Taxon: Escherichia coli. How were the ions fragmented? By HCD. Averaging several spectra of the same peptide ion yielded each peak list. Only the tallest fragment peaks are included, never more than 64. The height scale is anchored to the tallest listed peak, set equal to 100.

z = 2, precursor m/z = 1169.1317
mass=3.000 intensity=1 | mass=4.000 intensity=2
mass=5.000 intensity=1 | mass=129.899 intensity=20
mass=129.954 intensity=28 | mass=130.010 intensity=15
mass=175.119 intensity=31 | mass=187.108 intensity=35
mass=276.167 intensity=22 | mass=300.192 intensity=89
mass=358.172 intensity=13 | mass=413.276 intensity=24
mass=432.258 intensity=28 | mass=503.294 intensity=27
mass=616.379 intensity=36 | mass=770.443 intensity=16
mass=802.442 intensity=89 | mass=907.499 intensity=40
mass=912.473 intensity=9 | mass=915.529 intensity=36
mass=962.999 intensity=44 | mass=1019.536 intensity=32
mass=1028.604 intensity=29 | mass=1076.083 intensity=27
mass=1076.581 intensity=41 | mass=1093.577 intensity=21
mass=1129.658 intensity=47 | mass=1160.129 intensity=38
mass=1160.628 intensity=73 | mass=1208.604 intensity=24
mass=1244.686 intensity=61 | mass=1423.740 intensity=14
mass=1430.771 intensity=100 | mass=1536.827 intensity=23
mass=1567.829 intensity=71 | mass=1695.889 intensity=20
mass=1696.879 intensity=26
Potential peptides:
1. SVLITQQHWDTLIGELAGVTR (firm)
Mods: none; Monoisotopic mass: 2336.2488 Da; Bond coverage: 17 of 20; Residues whose order the peaks leave open: S1-V2, G14-E15, G18-V19
Explained peaks: [(175.12, "y1"), (276.17, "y2"), (432.26, "y4"), (503.29, "y5"), (616.38, "y6"), (802.44, "y8"), (915.53, "y9"), (1028.60, "y10"), (1129.66, "y11"), (1244.69, "y12"), (1430.77, "y13"), (1567.83, "y14"), (1695.89, "y15"), (912.47, "y16 2+"), (963.00, "y17 2+"), (1019.54, "y18 2+"), (1076.08, "y19 2+"), (187.11, "b2"), (300.19, "b3"), (413.28, "b4"), (770.44, "b7"), (907.50, "b8"), (1093.58, "b9"), (1208.60, "b10"), (1160.13, "p-H2O 2+"), (1160.63, "p-NH3 2+"), (358.17, "internal TQQ"), (1076.58, "y19 2+ isotope"), (1696.88, "y15 isotope")]